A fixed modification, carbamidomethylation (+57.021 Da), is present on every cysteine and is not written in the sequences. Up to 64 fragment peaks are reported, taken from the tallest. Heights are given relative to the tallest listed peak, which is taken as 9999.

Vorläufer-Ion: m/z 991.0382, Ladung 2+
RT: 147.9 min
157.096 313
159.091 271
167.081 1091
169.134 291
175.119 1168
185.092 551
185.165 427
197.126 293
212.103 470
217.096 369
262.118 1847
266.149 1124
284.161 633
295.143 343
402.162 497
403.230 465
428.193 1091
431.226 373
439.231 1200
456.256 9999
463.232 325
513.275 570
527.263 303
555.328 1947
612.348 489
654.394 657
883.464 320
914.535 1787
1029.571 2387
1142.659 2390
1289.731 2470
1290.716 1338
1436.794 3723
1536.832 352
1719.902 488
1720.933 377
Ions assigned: {"y1+": 175.119, "y4+": 456.256, "y5+": 555.328, "y6+": 654.394, "y8+": 914.535, "y9+": 1029.571, "y10+": 1142.659, "y11+": 1289.731, "y12+": 1436.794, "b2+": 262.118, "b15+": 1719.902, "y4-NH3+": 439.231, "b4-H2O+": 428.193, "b5-H2O+": 527.263, "int(PS-CO)": 157.096, "int(PS-H2O)": 167.081, "int(VP-CO)": 169.134, "int(PS)": 185.092, "int(VP)": 197.126, "int(NP)": 212.103, "int(PSV-H2O)": 266.149, "int(PSV)": 284.161, "int(FF)": 295.143, "int(PSVF)": 431.226}
Peptide: FNPSVFFLDFLVVPPSR
Match probability: 0.99
Other contenders: none
Elemental formula: C98H141N21O23; Calculated mass: 1980.0509 Da; Error: +5.5 ppm; Intensity explained: 86%; Cleavages seen: 11 of 16; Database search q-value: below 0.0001; Protein match: DNA-directed RNA polymerase I subunit RPA1 (POLR1A, O95602); Location: 292-308; Residues whose order the peaks leave open: F1-N2, P3-V5, F10-L11

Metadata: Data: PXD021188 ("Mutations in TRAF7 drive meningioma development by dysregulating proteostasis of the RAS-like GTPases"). Species of origin: Homo sapiens. Conditions of this sample: material: primary meningeal cells; extract: tryptic digest, total proteome. Cleavage enzyme: trypsin. Recorded on Q Exactive HF.